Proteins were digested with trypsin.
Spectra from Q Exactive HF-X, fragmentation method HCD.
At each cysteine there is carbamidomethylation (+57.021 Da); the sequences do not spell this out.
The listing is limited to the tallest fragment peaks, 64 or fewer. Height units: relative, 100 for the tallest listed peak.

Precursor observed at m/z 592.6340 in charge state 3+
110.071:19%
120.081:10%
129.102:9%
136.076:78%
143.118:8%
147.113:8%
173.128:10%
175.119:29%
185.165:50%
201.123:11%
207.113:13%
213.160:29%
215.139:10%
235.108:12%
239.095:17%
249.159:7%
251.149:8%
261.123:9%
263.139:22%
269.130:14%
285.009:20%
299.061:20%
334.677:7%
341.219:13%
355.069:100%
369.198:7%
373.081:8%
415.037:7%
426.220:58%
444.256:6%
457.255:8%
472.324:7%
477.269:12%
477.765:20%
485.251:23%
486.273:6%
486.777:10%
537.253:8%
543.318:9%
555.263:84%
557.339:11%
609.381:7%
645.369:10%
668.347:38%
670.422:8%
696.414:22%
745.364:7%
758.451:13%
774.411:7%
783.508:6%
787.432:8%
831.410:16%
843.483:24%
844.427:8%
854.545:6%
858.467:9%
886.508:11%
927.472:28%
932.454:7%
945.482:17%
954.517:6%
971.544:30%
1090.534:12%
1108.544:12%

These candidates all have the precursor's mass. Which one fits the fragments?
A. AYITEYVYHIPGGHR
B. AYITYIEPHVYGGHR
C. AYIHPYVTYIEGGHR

C - AYIHPYVTYIEGGHR. The b and y ions that match come to 4 for A, 4 for B and 14 for C.

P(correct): 0.99
Interpreted peaks:
175.119	y1
369.198	y3
426.220	y4
555.263	y5
668.347	y6
334.677	y6(2+)
831.410	y7
932.454	y8
235.108	b2
485.251	b4
745.364	b6
844.427	b7
945.482	b8
1108.544	b9
537.253	y5-H2O
269.130	y5-H2O(2+)
927.472	b8-H2O
1090.534	b9-H2O
207.113	a2
457.255	a4
173.128	internal VT-CO
201.123	internal VT
251.149	internal IH
261.123	internal PY
263.139	internal YV
477.269	internal VTYI
110.071	imm(H)
136.076	imm(Y)